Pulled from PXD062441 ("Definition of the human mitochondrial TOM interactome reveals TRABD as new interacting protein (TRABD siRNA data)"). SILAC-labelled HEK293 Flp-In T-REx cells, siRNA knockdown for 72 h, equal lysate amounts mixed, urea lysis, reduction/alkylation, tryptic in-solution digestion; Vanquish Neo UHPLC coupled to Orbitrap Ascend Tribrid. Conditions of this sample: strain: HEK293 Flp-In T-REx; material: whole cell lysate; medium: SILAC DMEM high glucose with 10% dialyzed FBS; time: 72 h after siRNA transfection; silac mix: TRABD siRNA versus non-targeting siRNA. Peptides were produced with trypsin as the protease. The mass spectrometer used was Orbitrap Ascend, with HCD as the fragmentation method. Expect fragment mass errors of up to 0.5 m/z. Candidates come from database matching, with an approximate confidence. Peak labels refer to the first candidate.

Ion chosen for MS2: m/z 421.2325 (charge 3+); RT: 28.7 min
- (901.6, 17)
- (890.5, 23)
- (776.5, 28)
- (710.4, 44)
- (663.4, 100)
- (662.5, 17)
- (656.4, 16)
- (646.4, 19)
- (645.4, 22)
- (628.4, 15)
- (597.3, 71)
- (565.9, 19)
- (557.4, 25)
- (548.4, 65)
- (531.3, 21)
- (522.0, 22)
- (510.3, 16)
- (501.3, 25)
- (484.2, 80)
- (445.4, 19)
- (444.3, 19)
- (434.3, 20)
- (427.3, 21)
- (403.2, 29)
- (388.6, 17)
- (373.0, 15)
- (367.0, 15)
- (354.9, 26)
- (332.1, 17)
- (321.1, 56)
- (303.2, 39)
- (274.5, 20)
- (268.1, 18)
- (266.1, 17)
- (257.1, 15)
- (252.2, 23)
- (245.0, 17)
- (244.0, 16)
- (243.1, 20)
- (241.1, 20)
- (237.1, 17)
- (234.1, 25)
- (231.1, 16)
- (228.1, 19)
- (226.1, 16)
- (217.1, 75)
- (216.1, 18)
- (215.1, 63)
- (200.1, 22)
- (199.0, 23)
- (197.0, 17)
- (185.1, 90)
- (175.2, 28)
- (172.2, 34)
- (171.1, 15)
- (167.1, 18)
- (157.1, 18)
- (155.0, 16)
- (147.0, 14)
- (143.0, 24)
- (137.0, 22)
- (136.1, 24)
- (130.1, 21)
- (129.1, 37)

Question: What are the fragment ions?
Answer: 185.1 [y1], 321.1 [y2], 434.3 [y3], 548.4 [y4], 663.4 [y5], 332.1 [y5^2+], 776.5 [y6], 890.5 [y7], 510.3 [y8^2+], 243.1 [b2], 167.1 [y1-H2O], 303.2 [y2-H2O], 531.3 [y4-NH3], 215.1 [a2]

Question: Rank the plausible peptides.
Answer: {"LEENIDNIK[Label:13C(6)15N(2)]R[Label:13C(6)15N(4)]": "99%"}

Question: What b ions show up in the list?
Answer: b2.

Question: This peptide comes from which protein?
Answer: DNA repair protein RAD50 (RAD50, Q92878), residues 1060 to 1069.

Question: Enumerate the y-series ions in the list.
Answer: y1, y2, y3, y4, y5, y6, y7 and y8.